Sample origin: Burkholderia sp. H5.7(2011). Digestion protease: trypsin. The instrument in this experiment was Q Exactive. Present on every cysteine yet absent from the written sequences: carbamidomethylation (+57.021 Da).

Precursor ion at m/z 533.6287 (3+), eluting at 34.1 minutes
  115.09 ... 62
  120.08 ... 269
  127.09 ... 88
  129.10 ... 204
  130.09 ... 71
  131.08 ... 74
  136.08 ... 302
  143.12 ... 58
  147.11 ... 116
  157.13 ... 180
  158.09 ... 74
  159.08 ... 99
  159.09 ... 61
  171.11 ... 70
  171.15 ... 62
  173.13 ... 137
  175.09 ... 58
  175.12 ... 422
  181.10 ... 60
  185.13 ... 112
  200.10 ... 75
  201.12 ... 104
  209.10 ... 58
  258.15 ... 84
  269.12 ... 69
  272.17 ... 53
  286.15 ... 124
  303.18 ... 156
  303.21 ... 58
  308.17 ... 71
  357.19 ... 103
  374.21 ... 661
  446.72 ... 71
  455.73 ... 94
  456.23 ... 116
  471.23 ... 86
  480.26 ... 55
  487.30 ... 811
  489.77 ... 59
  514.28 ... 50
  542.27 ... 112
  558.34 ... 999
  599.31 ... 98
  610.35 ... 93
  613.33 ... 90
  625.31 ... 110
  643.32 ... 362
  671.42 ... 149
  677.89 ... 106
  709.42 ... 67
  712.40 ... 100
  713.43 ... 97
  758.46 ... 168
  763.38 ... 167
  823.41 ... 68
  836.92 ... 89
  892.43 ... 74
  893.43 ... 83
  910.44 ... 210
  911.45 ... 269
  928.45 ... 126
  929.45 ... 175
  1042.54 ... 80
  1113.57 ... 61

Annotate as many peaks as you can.
ion	m/z
imm. Y	136.08
internal GL-CO	143.12
internal LA-CO	157.13
y1-NH3	158.09
internal GL	171.11
internal SL-CO	173.13
y1	175.12
internal LA	185.13
internal AQ	200.10
internal SL	201.12
internal HA	209.10
y2-NH3	286.15
y2	303.18
internal GLH	308.17
y3-NH3	357.19
y3	374.21
b9-H2O 2+	455.73
y4	487.30
a5	514.28
b5	542.27
y5	558.34
b12 2+	613.33
b6-H2O	625.31
b6	643.32
y6	671.42
y7	758.46
b8-H2O	823.41
b9-H2O	910.44
b9	928.45

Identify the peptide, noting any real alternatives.
YGLHATPTSLALAQR (0.99)

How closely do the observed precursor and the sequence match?
Calculated m/z: 533.6265; error: +4.1 ppm.

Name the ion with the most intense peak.
The identity of the m/z 558.34 peak is y5: the last 5 residues (ALAQR), charge 1+.